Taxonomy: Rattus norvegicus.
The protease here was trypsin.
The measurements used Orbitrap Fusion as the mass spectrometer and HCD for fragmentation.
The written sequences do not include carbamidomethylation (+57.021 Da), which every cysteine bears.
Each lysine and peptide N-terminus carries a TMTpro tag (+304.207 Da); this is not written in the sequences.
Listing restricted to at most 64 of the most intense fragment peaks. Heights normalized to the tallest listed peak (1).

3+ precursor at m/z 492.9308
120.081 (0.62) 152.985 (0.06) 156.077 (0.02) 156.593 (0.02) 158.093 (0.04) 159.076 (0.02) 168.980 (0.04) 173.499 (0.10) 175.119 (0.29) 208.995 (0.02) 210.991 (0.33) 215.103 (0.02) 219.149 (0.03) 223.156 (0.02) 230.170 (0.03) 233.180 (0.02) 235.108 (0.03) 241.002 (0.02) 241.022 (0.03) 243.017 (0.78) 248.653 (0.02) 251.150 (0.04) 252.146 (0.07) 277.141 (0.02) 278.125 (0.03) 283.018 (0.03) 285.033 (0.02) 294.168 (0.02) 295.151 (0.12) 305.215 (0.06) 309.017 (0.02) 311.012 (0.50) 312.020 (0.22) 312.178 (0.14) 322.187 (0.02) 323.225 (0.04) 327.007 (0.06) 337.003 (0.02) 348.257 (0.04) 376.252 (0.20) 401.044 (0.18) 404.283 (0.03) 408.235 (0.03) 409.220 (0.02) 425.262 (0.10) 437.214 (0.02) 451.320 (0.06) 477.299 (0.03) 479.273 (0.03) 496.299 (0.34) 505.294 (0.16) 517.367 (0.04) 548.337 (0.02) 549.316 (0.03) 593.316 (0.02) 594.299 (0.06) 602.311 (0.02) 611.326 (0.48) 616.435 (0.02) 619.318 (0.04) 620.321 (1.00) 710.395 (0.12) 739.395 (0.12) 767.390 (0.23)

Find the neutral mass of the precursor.
That works out to 1475.771 Da: (m/z − 1.00728) × 3.

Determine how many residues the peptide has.
10 residues long.

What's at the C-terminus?
Arginine, symbol R.

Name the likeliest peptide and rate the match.
AEDFVDALHR, 99%

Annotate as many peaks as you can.
* 120.08 = imm. F
* 156.59 = y2++
* 158.09 = y1-NH3
* 175.12 = y1
* 215.10 = internal VD
* 223.16 = internal LH-CO
* 248.65 = y4++
* 251.15 = internal LH
* 294.17 = y2-H2O
* 295.15 = y2-NH3
* 305.22 = cleaved tag
* 312.18 = y2
* 322.19 = internal ALH
* 348.26 = a1
* 376.25 = b1
* 408.24 = y3-NH3
* 425.26 = y3
* 437.21 = internal DALH
* 477.30 = a2
* 479.27 = y4-NH3
* 496.30 = y4
* 505.29 = b2
* 593.32 = y5-H2O
* 594.30 = y5-NH3
* 602.31 = b3-H2O
* 611.33 = y5
* 620.32 = b3
* 710.40 = y6
* 739.40 = a4
* 767.39 = b4

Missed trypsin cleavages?
It has none.